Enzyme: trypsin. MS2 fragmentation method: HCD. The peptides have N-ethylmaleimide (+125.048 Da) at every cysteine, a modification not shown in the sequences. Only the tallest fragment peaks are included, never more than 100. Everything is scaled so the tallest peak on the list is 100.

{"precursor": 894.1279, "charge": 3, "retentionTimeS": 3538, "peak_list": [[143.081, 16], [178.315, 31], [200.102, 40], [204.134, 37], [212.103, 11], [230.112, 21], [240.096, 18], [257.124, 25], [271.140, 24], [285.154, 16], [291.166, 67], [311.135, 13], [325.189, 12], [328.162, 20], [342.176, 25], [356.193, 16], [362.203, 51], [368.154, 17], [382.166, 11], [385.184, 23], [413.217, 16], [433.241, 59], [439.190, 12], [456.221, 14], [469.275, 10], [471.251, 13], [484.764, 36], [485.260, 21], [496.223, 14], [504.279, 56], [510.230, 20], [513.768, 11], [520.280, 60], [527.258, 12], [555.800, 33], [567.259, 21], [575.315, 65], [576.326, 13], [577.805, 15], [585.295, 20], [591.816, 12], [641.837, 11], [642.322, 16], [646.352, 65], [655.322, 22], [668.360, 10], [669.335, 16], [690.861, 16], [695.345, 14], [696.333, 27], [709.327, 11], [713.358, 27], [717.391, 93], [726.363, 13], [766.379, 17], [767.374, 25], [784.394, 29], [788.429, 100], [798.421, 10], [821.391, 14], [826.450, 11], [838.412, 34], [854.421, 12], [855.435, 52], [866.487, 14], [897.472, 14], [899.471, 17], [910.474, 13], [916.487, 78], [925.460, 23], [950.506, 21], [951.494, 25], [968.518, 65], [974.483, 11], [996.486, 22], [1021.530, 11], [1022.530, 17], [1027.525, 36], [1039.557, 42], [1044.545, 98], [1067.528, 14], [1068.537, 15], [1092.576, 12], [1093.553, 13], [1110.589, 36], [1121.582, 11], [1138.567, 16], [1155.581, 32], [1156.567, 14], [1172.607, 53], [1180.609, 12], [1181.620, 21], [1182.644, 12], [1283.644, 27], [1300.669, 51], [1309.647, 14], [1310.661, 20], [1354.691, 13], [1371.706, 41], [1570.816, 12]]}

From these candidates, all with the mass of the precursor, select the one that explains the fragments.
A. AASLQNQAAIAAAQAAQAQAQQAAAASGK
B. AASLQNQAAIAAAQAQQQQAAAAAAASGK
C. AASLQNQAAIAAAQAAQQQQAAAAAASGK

AASLQNQAAIAAAQAQQQQAAAAAAASGK, listed as B.

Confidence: very strong, 99%
Fragment assignments: 788.429 (y10), 1044.545 (y12), 717.391 (y9), 916.487 (y11), 291.166 (y3), 968.518 (b10), 575.315 (y7), 646.352 (y8), 433.241 (y5), 504.279 (y6), 1172.607 (y13), 855.435 (b9), 362.203 (y4), 1300.669 (y14), 1039.557 (b11), 1371.706 (y15), 200.102 (internal QA), 204.134 (y2), 1110.589 (b12), 1027.525 (y12-NH3), 838.412 (b9-NH3), 1155.581 (y13-NH3), 784.394 (b8), 713.358 (b7), 1283.644 (y14-NH3), 696.333 (b7-NH3), 951.494 (b10-NH3), 767.374 (b8-NH3), 342.176 (internal AAAQ), 257.124 (internal QQ), 271.140 (internal QAA), 385.184 (internal QQQ), 1181.620 (b13), 230.112 (b3), 950.506 (b10-H2O), 585.295 (b6), 328.162 (internal QAQ), 766.379 (b8-H2O), 1022.530 (b11-NH3), 899.471 (y11-NH3), 642.322 (y14-NH3++), 143.081 (b2), 356.193 (internal LQN), 285.154 (internal AAAA), 577.805 (y13-H2O++), 456.221 (internal QAQQ), 695.345 (b7-H2O), 1354.691 (y15-NH3), 1093.553 (b12-NH3), 471.251 (b5), 1092.576 (b12-H2O), 1570.816 (y17), 325.189 (b4-H2O), 513.768 (y12-H2O++), 641.837 (y14-H2O++), 1021.530 (b11-H2O), 212.103 (b3-H2O)